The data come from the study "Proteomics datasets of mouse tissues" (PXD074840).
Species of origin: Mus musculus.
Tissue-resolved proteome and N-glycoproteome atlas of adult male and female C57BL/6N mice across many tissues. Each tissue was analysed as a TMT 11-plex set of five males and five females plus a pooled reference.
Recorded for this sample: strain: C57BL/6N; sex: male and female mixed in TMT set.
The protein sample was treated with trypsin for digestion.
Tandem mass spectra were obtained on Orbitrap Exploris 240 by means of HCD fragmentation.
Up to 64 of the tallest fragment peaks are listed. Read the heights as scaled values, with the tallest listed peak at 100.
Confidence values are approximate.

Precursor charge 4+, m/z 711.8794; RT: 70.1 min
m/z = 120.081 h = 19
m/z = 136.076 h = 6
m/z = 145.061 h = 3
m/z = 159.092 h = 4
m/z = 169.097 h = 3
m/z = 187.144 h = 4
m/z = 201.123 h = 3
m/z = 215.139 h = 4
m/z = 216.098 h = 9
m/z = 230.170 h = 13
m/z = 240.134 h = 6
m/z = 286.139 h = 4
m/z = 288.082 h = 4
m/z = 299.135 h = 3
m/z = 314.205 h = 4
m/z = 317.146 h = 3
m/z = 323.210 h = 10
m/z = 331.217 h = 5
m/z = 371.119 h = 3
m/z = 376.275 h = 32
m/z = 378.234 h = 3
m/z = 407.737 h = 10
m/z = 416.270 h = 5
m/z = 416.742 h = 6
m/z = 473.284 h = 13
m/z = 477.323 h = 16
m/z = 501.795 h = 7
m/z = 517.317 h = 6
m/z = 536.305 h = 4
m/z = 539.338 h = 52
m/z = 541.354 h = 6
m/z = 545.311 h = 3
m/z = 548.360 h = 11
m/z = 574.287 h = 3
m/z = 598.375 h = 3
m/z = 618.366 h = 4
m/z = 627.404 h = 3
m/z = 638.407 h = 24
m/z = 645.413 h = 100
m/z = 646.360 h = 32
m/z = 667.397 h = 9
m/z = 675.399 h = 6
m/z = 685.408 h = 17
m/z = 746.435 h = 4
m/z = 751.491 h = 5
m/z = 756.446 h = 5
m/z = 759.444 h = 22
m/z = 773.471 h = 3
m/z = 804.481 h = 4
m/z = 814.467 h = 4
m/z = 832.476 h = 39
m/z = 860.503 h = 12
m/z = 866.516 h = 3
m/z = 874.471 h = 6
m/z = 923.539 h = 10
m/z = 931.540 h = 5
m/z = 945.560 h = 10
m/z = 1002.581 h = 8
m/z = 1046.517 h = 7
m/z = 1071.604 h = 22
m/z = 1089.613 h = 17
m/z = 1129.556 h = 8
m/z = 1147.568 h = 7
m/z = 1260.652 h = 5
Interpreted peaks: y_1 +K[+229.1629] (376.275) | y_2 +Y (539.338) | y_3 +V (638.407) | y_4 +I (751.491) | y_5 +D (866.516) | y_6 +G (923.539) | b_2 +[+229.1629]-SV (416.270) | b_3 +T (517.317) | b_4 +E (646.360) | b_5 +L (759.444) | b_6 +N[+0.9840] (874.471) | b_8 +GD (1046.517) | b_9 +T (1147.568) | b_10 +I (1260.652) | b_9-H2O (1129.556) | a_4 (618.366) | internal LN[+0.9840]G (286.139) | internal N[+0.9840]GD (288.082) | internal TNT-H2O (299.135) | internal TNT (317.146) | imm Y (136.076) | whole tag (230.170)
Top candidate: [+229.1629]-SVTELN[+0.9840]GDTITNTMTLGDIVYK[+229.1629], firm, 99%
Mods: a TMT 6/10/11-plex tag on the N-terminus, deamidation on N6 and a TMT 6/10/11-plex tag on K22; Formula: C118[13C]8H208N26[15N]2O43S; Calculated monoisotopic mass: 2843.4880 Da; Error: +0.2 ppm; Explained intensity: 38%; Backbone bonds with an ion: 14 of 21; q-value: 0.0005; Protein match: Fatty acid-binding protein, liver (Fabp1, P12710); Organism: Mus musculus; Neutral mass: 2843.488 Da